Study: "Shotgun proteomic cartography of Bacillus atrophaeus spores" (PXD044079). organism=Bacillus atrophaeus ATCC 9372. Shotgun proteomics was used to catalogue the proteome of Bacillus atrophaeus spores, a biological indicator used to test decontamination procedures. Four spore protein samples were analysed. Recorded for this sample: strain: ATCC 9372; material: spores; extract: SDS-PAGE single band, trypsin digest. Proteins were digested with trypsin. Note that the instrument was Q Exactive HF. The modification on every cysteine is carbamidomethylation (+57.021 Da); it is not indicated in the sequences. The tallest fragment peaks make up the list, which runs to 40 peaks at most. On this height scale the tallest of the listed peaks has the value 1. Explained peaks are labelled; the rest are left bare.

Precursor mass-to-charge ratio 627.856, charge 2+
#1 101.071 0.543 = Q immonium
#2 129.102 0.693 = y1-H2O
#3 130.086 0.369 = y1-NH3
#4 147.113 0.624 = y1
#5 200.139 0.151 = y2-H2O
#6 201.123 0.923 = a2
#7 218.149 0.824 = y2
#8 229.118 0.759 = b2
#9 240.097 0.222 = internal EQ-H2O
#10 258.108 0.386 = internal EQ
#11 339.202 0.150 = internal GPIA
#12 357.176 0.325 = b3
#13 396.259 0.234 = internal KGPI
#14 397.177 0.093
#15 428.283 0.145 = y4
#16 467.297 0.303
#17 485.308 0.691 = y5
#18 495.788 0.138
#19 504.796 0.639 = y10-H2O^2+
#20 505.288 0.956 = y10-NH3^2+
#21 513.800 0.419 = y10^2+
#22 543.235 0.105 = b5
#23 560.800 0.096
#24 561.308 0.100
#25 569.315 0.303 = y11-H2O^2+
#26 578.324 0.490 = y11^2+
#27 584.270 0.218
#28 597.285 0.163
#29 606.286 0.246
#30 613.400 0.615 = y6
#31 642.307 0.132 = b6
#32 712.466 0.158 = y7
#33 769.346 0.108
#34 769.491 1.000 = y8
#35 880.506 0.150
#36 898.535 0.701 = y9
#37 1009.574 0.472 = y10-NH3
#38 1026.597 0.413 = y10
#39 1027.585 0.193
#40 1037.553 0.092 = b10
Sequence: VEQEGVKGPIAK - 99%
Modifications: none
Formula: C55H95N15O18
Theoretical neutral mass: 1253.6980 Da
Matched intensity: 88%
Bond coverage: 10 of 11
Protein match: Aspartate--tRNA(Asp/Asn) ligase (aspS, A0ABM5LZS3)
Species: Bacillus atrophaeus
Measured neutral mass: 1253.697 Da